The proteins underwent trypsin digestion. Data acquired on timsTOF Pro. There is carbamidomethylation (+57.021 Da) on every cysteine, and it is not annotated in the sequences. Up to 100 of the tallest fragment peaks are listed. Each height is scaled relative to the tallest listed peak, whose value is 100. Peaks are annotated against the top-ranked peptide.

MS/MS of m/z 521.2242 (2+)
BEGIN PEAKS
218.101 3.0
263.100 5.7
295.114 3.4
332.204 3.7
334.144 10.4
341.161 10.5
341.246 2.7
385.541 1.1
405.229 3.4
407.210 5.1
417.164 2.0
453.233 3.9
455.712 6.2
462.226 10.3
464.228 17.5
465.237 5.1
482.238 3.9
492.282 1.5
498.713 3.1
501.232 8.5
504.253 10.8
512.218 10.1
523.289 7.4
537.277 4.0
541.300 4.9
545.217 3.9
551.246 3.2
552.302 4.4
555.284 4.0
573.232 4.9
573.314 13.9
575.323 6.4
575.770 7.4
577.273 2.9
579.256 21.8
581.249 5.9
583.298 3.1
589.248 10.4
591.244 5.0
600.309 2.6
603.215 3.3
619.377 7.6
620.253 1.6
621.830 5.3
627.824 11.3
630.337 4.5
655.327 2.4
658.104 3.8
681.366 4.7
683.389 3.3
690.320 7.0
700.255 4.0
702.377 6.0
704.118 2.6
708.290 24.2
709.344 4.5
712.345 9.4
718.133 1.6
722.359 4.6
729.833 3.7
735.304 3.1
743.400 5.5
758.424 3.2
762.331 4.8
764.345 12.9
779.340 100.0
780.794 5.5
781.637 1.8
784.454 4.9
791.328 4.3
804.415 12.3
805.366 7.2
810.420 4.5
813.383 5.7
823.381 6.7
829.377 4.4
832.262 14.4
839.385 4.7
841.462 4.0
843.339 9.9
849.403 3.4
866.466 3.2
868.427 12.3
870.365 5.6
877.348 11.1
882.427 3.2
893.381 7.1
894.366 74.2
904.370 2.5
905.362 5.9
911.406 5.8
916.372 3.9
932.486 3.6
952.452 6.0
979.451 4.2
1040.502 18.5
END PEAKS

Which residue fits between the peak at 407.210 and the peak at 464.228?
gap=57.018; residue=glycine (G); residue mass=57.021

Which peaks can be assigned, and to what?
- y3 +TMR, 407.21
- y4 +G, 464.23
- y5 +D, 579.26
- y6 +E, 708.29
- y7 +A, 779.34
- y8 +D, 894.37
- b2 +FD, 263.10
- b3 +A, 334.14
- y8-NH3, 877.35
- prec-H2O 2+, 512.22

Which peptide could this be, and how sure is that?
FDAEDGTMR (firm)

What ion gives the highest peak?
The peak at m/z 779.340 is assigned to y7, which represents the last 7 residues (AEDGTMR), charge 1+.

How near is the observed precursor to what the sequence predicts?
With a calculated m/z of 521.2189, the error comes to +10.1 ppm.